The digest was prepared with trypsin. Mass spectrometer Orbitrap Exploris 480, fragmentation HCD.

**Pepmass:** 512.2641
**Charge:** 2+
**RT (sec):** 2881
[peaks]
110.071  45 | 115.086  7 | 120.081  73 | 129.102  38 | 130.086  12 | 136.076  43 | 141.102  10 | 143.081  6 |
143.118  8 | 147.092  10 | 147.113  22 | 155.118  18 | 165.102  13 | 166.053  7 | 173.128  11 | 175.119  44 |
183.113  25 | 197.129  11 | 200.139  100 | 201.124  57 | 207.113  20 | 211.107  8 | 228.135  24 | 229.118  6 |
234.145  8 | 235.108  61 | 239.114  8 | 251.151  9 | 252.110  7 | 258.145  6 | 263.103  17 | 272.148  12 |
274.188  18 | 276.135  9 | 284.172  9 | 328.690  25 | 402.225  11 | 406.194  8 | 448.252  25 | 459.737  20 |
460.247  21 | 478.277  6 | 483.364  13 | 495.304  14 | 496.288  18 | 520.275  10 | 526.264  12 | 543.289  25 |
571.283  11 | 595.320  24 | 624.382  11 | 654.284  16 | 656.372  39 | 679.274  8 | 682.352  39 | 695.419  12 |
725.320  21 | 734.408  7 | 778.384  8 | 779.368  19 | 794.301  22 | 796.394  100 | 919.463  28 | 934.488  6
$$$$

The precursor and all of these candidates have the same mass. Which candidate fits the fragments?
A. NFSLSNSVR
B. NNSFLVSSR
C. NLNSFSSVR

NLNSFSSVR, candidate C. Ion matches (b and y): 2 for A, 2 for B and 7 for C.

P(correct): 99%
Interpreted peaks: imm. F 120.081; y1 175.119; a2 200.139; b2-NH3 211.107; b2 228.135; y2 274.188; y4 448.252; y5 595.320; y6 682.352; y7-H2O 778.384; y7-NH3 779.368; y7 796.394